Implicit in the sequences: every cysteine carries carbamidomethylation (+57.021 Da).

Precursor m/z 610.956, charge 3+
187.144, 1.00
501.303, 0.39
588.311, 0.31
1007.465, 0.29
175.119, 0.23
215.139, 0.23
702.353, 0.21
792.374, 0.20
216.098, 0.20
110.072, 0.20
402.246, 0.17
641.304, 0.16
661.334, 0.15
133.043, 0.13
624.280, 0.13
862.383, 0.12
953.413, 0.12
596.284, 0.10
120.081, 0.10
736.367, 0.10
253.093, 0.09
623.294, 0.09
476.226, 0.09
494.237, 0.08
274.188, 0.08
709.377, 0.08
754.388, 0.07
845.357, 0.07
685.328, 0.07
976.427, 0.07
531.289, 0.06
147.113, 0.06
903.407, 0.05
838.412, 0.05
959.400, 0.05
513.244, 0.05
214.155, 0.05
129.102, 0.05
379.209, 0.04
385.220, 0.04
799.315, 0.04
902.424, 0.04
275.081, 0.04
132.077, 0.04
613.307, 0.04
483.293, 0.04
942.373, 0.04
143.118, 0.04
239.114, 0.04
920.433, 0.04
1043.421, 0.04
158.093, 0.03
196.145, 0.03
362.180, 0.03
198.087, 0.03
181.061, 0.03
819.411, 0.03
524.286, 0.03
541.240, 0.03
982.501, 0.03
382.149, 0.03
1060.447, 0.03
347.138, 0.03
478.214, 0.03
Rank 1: QIHDFITNCNGEQVR (confidence 99%)
Elemental formula: C76H119N25O26S
Intensity explained: 67%
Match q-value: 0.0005
Precursor neutral mass: 1829.846 Da
Residues whose order the peaks leave open: Q1-H3
Peak assignments: 110.07 -> immonium H | 120.08 -> immonium F | 133.04 -> immonium C(cam) | 158.09 -> y1-NH3 | 175.12 -> y1 | 187.14 -> int(IT-CO) | 198.09 -> int(TN-H2O) | 214.16 -> a2 | 215.14 -> int(IT) | 216.10 -> int(TN) | 253.09 -> int(HD) | 274.19 -> y2 | 275.08 -> int(NC) | 362.18 -> b3-NH3 | 379.21 -> b3 | 385.22 -> y3-NH3 | 402.25 -> y3 | 476.23 -> b4-H2O | 494.24 -> b4 | 513.24 -> int(IHDF) | 531.29 -> y4 | 588.31 -> y5 | 613.31 -> a5 | 623.29 -> b5-H2O | 624.28 -> b5-NH3 | 641.30 -> b5 | 685.33 -> y6-NH3 | 702.35 -> y6 | 754.39 -> b6 | 838.41 -> b7-NH3 | 845.36 -> y7-NH3 | 862.38 -> y7 | 959.40 -> y8-NH3 | 976.43 -> y8 | 1060.45 -> y9-NH3

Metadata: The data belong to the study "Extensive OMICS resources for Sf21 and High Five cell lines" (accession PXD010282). Organisms in this study: Spodoptera frugiperda and Trichoplusia ni. Recorded for this sample: strain: Sf21; material: cells; extract: tryptic peptides, high pH reversed-phase prefractionated; method: MaxQuant Andromeda peak list, HCD FTMS. Proteolysis: trypsin. Fragments with a clear isotope pattern were recalculated as singly charged ions.